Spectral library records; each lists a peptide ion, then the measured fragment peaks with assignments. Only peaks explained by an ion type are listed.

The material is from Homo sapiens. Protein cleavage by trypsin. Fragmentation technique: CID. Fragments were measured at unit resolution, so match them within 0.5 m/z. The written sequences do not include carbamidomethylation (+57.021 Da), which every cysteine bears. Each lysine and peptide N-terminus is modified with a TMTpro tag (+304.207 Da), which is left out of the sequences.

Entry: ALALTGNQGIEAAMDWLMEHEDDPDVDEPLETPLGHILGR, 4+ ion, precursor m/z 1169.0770
560.48  210 b3
673.65  224 b4
774.63  220 b5
862.73  219 y8
929.84  454 y17^2
963.76  272 y9
964.67  179 y9 iso1
1073.79  217 b8
1074.87  516 y10-H2O
1075.85  999 y10-NH3
1243.93  298 b10
1303.00  381 y12
1304.09  244 y12 iso1
1308.04  320 y23^2
1622.23  270 b27^2
P(correct): 0.99

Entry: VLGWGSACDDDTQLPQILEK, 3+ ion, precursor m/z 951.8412
404.33  73 b1
451.36  214 y1
452.38  81 y1 iso1
516.57  454 y6^2
562.40  36 y2-H2O
573.08  134 y7^2
580.36  253 y2
693.53  362 y3
694.52  135 y3 iso1
760.50  85 b4
791.80  189 b12^2
806.60  94 y4
855.54  54 b13^2
903.32  85 b14-H2O^2 or b14-NH3^2
912.33  999 b14^2
1031.72  664 y6
1081.45  399 b17^2
1135.59  40 b8
1138.06  177 b18^2
1144.78  73 y7
1822.94  77 b14
P(correct): 0.99

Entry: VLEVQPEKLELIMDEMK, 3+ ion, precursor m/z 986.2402
404.31  211 b1
451.38  482 y1
517.38  148 b2
582.41  227 y2
646.48  253 b3
711.48  404 y3
712.48  118 y3 iso1
745.54  220 b4
746.54  135 b4 iso1
766.68  394 b8^2
826.62  343 y4
827.55  122 y4 iso1
873.61  723 b5
874.68  285 b5 iso1
887.92  999 b10^2
929.49  122 y10^2
944.13  429 b11^2
957.59  613 y5
958.52  195 y5 iso1
1000.68  402 b12^2
1042.99  873 y12^2
1066.53  497 b13^2
1070.64  292 y6
1071.60  219 y6 iso1
1123.97  691 b14^2
1156.54  252 y14^2
1183.73  249 y7
1184.74  150 y7 iso1
1188.52  562 b15^2
1221.07  155 y15^2
1253.73  218 b16^2
1277.21  226 y16^2
P(correct): 0.99

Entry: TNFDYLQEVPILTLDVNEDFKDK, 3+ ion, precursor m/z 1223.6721
520.38  69 b2
566.53  63 y2
631.12  74 y5^2
658.49  137 b8^2
695.62  101 y6^2
782.51  301 b4
783.49  123 b4 iso1
859.71  67 y9^2
917.60  98 a5
945.67  250 b5
946.59  109 b5 iso1
966.83  98 y11^2
998.73  71 y3
1023.46  179 y12^2
1058.72  228 b6
1059.65  129 b6 iso1
1119.46  129 y14-H2O^2
1128.58  999 y14^2
1145.87  117 y4
1146.79  59 y4 iso1
1178.09  216 y15^2
1186.86  146 b7
1187.72  61 b7 iso1
1260.93  105 y5
1262.08  60 y5 iso1
1315.77  275 b8
1316.94  253 b8 iso1
1353.94  62 y18-H2O^2
1363.16  82 y18^2
1389.86  64 y6
1414.96  897 b9
1415.89  526 b9 iso1
1504.06  123 y7
1505.00  87 y7 iso1
1603.09  87 y8
1604.10  60 y8 iso1
1718.12  131 y9
1719.28  122 y9 iso1
1738.15  75 b12
1831.18  60 y10
1932.16  65 y11
1933.11  71 y11 iso1
P(correct): 0.99

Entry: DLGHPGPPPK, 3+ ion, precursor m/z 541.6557
364.35  107 b4^2 or y8^3
371.89  722 y4^2
420.31  45 b1
441.30  170 b6^2
448.94  999 y6^2
451.48  104 y1
452.50  24 y1 iso1
489.99  33 b7^2
548.47  120 y2
549.43  10 y2 iso1
590.47  37 b3
602.52  73 y9^2
645.60  124 y3
646.54  18 y3 iso1
727.54  556 b4
728.55  81 b4 iso1
742.69  93 y4
799.70  36 y5
881.68  71 b6
896.77  26 y6
P(correct): 0.99